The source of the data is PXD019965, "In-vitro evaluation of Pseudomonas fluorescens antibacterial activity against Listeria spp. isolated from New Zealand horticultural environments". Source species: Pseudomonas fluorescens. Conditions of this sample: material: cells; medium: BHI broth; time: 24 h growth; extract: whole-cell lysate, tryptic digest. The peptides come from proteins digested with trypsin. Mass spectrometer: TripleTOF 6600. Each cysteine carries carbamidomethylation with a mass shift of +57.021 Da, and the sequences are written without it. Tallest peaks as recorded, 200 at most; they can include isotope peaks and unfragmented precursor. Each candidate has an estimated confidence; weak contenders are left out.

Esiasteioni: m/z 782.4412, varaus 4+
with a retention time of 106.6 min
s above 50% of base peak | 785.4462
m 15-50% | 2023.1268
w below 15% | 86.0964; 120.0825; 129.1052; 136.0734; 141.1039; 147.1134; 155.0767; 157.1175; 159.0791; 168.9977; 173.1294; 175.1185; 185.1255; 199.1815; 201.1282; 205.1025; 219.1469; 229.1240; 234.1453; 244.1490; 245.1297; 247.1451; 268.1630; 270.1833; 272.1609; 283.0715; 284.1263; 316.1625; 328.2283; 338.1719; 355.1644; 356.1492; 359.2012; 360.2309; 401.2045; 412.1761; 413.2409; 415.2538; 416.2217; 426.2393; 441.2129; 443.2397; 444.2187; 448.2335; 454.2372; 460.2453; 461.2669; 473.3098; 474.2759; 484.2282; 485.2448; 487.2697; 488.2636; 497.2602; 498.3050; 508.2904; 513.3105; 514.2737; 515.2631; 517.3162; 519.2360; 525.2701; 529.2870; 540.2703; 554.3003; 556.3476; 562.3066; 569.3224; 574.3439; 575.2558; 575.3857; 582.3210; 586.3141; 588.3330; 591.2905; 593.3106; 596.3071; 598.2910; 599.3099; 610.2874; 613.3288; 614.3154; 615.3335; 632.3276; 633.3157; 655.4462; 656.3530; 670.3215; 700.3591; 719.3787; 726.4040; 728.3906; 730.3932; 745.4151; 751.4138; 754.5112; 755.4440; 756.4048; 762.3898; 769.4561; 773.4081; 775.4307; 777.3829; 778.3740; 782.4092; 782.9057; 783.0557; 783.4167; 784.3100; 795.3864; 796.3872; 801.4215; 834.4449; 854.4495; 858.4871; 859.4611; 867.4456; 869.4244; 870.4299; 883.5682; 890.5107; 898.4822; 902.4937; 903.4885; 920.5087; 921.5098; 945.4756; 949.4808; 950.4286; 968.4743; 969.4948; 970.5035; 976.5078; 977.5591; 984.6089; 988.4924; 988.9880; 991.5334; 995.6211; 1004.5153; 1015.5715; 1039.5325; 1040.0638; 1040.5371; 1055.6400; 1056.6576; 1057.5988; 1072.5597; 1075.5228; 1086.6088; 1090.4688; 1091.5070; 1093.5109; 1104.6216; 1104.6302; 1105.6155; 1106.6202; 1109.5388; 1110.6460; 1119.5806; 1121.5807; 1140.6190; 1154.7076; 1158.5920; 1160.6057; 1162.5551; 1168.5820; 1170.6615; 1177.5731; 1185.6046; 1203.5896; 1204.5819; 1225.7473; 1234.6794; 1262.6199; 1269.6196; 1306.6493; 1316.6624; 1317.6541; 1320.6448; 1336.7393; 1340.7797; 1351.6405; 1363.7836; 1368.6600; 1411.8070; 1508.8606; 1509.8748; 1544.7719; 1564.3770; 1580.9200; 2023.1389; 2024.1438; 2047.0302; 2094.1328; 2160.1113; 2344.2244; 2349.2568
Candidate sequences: {"FVLITSTASLAPFAQAPADAVATEVPGLKLK": 0.60, "something unlisted": 0.40}
Precursor neutral mass: 3125.736 Da
Matched peaks:
y1 147.1134
y6 655.4462
y6²⁺ 328.2283
y7 754.5112
y8 883.5682
y9 984.6089
y10 1055.6400
y11 1154.7076
y12 1225.7473
y13 1340.7797
y14 1411.8070
y15 1508.8606
y20 2023.1268
y21 2094.1328
b2 247.1451
b3 360.2309
b4 473.3098
b9 920.5087
b11 1104.6302
b5-H2O 556.3476
b9-H2O 902.4937
b10-H2O 1015.5715
b11-H2O 1086.6088
a2 219.1469
int. PGL 268.1630
int. ASL 272.1609
int. PAD 284.1263
int. VATE 401.2045
int. LITS 415.2538
int. PFAQA 515.2631
int. PADAVA 525.2701
imm L/I 86.0964
imm F 120.0825
b9 13C 921.5098
y15 13C 1509.8748
y20 13C 2024.1438